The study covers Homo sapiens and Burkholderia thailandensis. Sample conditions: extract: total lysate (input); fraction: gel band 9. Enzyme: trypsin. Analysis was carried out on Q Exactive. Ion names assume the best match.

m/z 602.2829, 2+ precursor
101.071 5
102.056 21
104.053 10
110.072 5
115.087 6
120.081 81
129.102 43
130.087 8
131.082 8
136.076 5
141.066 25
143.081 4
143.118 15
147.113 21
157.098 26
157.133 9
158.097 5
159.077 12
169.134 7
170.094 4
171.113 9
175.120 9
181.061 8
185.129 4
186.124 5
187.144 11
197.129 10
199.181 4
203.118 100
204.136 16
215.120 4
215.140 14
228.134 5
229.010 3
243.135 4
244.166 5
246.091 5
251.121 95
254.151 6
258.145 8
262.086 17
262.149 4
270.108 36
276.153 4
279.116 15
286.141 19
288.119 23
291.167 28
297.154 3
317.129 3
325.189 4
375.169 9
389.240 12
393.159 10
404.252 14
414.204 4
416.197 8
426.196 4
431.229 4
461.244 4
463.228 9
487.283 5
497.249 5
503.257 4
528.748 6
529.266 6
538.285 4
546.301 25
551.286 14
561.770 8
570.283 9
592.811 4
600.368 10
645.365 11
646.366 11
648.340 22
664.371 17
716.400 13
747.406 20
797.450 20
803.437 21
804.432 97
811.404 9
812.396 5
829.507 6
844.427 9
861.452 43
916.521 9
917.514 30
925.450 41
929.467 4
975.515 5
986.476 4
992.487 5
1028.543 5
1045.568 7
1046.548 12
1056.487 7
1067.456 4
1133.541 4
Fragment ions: 147.113 [y1+], 204.136 [y2+], 291.167 [y3+], 404.252 [y4+], 551.286 [y5+], 664.371 [y6+], 811.404 [y7+], 925.450 [y8+], 463.228 [y8++], 1056.487 [y9+], 528.748 [y9++], 279.116 [b2+], 393.159 [b3+], 129.102 [y1-H2O+], 130.087 [y1-NH3+], 186.124 [y2-H2O+], 600.368 [y6-CH4SO+], 646.366 [y6-H2O+], 747.406 [y7-CH4SO+], 861.452 [y8-CH4SO+], 431.229 [y8-CH4SO++], 992.487 [y9-CH4SO+], 251.121 [a2+], 570.283 [precursor-CH4SO++], 258.145 [internal LSG], 375.169 [internal NM[+15.9949]L], 461.244 [internal LM[+15.9949]LS], 104.053 [M immonium], 120.081 [F immonium]
Candidate: FMNM[+15.9949]LM[+15.9949]LSGK (confident, 99%)
Molecular formula: C51H86N12O15S3
Calculated monoisotopic mass: 1202.5498 Da
Error: +1.2 ppm
Intensity explained: 40%
Cleavages seen: 9 of 9
Source protein: Small ribosomal subunit protein uS7 (rpsG, Q2SU23)
Location: 26-35
Observed mass: 1202.551 Da